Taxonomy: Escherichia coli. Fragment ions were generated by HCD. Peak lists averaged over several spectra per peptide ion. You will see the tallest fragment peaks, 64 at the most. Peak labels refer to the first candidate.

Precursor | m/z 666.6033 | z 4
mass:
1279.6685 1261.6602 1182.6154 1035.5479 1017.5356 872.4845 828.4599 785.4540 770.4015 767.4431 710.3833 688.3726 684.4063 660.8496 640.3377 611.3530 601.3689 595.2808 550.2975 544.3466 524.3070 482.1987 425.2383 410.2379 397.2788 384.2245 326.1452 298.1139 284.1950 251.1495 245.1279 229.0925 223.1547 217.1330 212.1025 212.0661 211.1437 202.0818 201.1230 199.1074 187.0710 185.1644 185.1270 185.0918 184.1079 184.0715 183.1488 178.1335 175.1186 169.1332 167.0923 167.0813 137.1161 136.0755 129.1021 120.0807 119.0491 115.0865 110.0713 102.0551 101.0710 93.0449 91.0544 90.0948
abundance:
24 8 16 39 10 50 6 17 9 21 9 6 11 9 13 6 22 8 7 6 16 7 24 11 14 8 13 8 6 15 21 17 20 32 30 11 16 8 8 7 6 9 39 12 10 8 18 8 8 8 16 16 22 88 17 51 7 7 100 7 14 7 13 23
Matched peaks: 101.0710 = imm(Q), 110.0713 = imm(H), 120.0807 = imm(F), 185.1270 = y1+, 223.1547 = a2+, 251.1495 = b2+, 410.2379 = y4+, 550.2975 = b5+, 660.8496 = y12++, 710.3833 = y13++, 1017.5356 = y9+
Putative peptide: HLDALLSSGHNVVGVFTQPDR[Label:13C(6)15N(4)]PAGR[Label:13C(6)15N(4)] (probable)
Modifications: a heavy SILAC label on R21 and a heavy SILAC label on R25 | Formula: C103[13C]12H183N29[15N]8O35 | Calculated monoisotopic mass: 2662.3843 Da | Matched intensity: 26% | From protein: Methionyl-tRNA formyltransferase (fmt, P23882) | Protein's organism: Escherichia coli | Order not fixed by the main ion series: H1-L2, D3-L5, L6-V12, G14-F16, T17-R21, P22-G24